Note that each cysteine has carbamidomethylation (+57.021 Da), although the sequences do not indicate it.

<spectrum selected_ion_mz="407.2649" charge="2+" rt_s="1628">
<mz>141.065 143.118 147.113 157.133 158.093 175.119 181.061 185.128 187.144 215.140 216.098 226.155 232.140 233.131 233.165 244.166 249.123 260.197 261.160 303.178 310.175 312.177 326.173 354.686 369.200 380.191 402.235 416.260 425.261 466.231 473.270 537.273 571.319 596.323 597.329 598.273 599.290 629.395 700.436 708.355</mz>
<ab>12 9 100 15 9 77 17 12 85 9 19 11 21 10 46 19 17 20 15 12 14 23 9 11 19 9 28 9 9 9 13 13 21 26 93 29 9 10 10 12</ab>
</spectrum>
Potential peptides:
- LAVKPGTK (0.95)
Calculated monoisotopic mass: 812.5120 Da
Share of listed intensity explained: 19%
Protein match: Poly [ADP-ribose] polymerase 1 (Parp1, P27008)
Protein positions: 655-662
Neutral mass: 812.515 Da
Order taken from the database: V3-K4, P5-T7
Marked peaks:
147.113: y1
402.235: y4
157.133: a2
185.128: b2
629.395: y6
700.436: y7

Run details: Sample origin: Rattus norvegicus. Sample conditions: strain: Sprague-Dawley; material: liver; treatment: disulfiram; dose: 100 mg/kg body weight; medium: standard diet; time: 12 weeks. Enzyme: trypsin. Instrument: Q Exactive (fragmentation by HCD).